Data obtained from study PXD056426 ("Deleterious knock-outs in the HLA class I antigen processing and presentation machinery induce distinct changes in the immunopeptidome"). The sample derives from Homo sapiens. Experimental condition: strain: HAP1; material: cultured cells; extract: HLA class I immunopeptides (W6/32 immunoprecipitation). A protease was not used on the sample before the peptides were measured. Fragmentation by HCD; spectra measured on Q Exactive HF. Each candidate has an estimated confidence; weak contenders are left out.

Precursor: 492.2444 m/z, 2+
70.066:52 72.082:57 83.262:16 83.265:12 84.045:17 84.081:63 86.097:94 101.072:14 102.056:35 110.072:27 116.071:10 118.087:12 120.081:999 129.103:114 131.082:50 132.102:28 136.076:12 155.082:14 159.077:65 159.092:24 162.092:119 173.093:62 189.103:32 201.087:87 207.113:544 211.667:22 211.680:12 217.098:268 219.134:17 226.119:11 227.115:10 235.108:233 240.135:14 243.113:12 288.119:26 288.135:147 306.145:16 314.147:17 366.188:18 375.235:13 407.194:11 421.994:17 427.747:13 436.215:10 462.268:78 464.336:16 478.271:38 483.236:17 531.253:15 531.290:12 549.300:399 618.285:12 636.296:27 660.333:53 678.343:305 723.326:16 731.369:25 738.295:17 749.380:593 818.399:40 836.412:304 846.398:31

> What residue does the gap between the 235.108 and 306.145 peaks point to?
Measured gap 71.037 versus residue mass 71.037: a match to alanine (A).

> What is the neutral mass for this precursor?
The calculation (m/z − 1.00728) × 2 returns 982.474 Da.

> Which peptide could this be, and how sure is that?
{"FSAESSRSL": "99%"}

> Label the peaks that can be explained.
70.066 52 unknown
72.082 57 unknown
83.262 16 unknown
83.265 12 unknown
84.045 17 imm(E-18)
84.081 63 unknown
86.097 94 imm(L/I)
101.072 14 unknown
102.056 35 imm(E)
110.072 27 unknown
116.071 10 unknown
118.087 12 unknown
120.081 999 imm(F)
129.103 114 unknown
131.082 50 int(SA-28)
132.102 28 y1
136.076 12 unknown
155.082 14 unknown
159.077 65 int(SA)
159.092 24 unknown
162.092 119 unknown
173.093 62 int(AE-28)
189.103 32 unknown
201.087 87 int(AE)
207.113 544 a2
211.667 22 unknown
211.680 12 unknown
217.098 268 b2-18
219.134 17 y2
226.119 11 unknown
227.115 10 unknown
235.108 233 b2
240.135 14 unknown
243.113 12 unknown
288.119 26 int(SAE)
288.135 147 b3-18
306.145 16 b3
314.147 17 unknown
366.188 18 y7-18^2+
375.235 13 y3
407.194 11 unknown
421.994 17 unknown
427.747 13 unknown
436.215 10 unknown
462.268 78 y4
464.336 16 unknown
478.271 38 unknown
483.236 17 p-18^2+
531.253 15 unknown
531.290 12 y5-18
549.300 399 y5
618.285 12 unknown
636.296 27 unknown
660.333 53 y6-18
678.343 305 y6
723.326 16 unknown
731.369 25 y7-18
738.295 17 unknown
749.380 593 y7
818.399 40 y8-18
836.412 304 y8
846.398 31 unknown

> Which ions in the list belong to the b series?
b2 and b3.